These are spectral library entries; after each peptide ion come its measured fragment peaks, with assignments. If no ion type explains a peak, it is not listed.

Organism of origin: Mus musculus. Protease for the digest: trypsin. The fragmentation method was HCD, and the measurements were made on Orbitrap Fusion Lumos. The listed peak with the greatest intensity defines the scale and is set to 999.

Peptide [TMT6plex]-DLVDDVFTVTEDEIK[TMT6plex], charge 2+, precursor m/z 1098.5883
120.081	50	imm F
230.170	387	whole tag
249.124	42	int(FT)
345.197	397	b1
376.275	400	y1
430.286	116	a2
458.281	324	b2
489.359	185	y2
529.356	62	a3
557.349	165	b3
600.391	71	y3-H2O
618.402	315	y3
672.376	397	b4
715.417	58	y4-H2O
733.430	142	y4
787.403	999	b5
862.471	81	y5
886.472	311	b6
963.519	229	y6
1033.539	274	b7
1062.587	119	y7
1089.583	82	prec-H2O²⁺
1116.576	189	b8-H2O
1134.585	102	b8
1163.634	187	y8
1215.642	105	b9-H2O
1233.655	58	b9
1310.705	149	y9
1334.701	41	b10
1409.772	161	y10
1524.801	114	y11
1578.772	100	b12
1639.829	60	y12
1707.814	77	b13
1738.895	45	y13
ID confidence: 99%

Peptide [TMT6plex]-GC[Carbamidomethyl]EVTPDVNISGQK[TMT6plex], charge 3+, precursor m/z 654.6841
185.092	60	int(PD-CO)
200.139	74	int(NI-CO)
201.123	39	int(VT)
213.087	399	int(PD)
214.119	39	int(VN)
228.134	29	int(NI)
230.170	385	whole tag
287.192	30	b1
312.155	116	int(PDV)
314.135	54	int(TPD)
376.276	455	y1
426.199	187	int(PDVN)
447.223	101	b2
487.308	34	y2-NH3
504.334	119	y2
548.270	121	a3
561.356	482	y3
576.265	506	b3
630.377	41	y4-H2O
647.339	142	a4
648.388	999	y4
675.333	586	b4
748.385	122	a5
758.370	113	b5-H2O
761.472	134	y5
776.381	826	b5
875.514	98	y6
988.460	535	b7
1087.530	114	b8
1088.531	128	b8 13C
1201.570	146	b9
ID confidence: 99%

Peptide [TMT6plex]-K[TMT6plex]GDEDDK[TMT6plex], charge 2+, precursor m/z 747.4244
230.170	791	whole tag
376.276	850	y1
491.303	509	y2
502.277	84	b5²⁺
559.434	102	a1
559.790	151	b6²⁺
587.428	294	b1
606.329	89	y3
644.448	48	b2
717.360	42	y4-H2O
735.372	342	y4
738.419	238	prec-H2O²⁺
759.476	532	b3
850.398	47	y5
860.525	34	a4
888.519	101	b4
889.409	36	y6-H2O
907.420	376	y6
1003.545	730	b5
1118.572	999	b6
ID confidence: 99%